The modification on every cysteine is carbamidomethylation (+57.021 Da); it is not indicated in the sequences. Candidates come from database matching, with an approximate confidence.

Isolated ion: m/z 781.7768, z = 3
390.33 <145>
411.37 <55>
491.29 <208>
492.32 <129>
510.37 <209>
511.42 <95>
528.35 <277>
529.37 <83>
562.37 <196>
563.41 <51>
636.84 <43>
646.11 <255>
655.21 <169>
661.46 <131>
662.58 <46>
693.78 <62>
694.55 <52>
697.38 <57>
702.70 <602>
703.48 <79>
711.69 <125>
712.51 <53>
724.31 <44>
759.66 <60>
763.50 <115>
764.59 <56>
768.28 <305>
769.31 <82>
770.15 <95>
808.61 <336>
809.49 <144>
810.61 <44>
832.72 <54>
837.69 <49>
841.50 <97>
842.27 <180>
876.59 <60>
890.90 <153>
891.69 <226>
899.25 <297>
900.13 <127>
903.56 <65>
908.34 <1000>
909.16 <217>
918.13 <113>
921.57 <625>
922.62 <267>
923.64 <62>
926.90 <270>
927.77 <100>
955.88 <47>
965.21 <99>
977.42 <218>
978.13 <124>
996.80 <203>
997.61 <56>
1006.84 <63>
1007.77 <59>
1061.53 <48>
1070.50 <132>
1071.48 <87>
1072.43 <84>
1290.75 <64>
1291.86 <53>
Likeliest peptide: VTLTLPVLN(deam)AAQSIIFVATGEGK (toss-up); else VTLTLPVLNAAQ(deam)SIIFVATGEGK (toss-up)
From protein: 6-phosphogluconolactonase (Pgls, Q9CQ60) | Protein positions: 186-208 | Protein's organism: Mus musculus
Peak labels under the best match: 390.33 y4 | 491.29 y5 | 510.37 b5-H2O | 511.42 b5-H2O iso1 | 528.35 b5 | 529.37 b5 iso1 | 562.37 y6 | 563.41 y6 iso1 | 661.46 y7 | 662.58 y7 iso1 | 759.66 b15-H2O++ | 768.28 b15++ | 808.61 y8 | 809.49 y8 iso1 | 837.69 b8 | 842.27 b16++ | 891.69 b17++ | 903.56 y9-H2O | 908.34 y18++ | 918.13 b18-H2O++ | 921.57 y9 | 922.62 y9 iso1 | 965.21 y19++

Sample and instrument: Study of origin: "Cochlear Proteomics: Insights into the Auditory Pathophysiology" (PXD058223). Origin (species): Mus musculus. Cochlear proteomes of adult mice with normal hearing and with noise-induced hearing loss (after 130 dB SPL white noise) were compared, with neonatal mice as a third group. The aim was to find proteins and pathways linked to hearing loss and regeneration. Enzymatic digestion was performed using trypsin. Precursors were fragmented using CID; instrument: LTQ Orbitrap Velos. Fragments were measured at unit resolution, so match them within 0.5 m/z.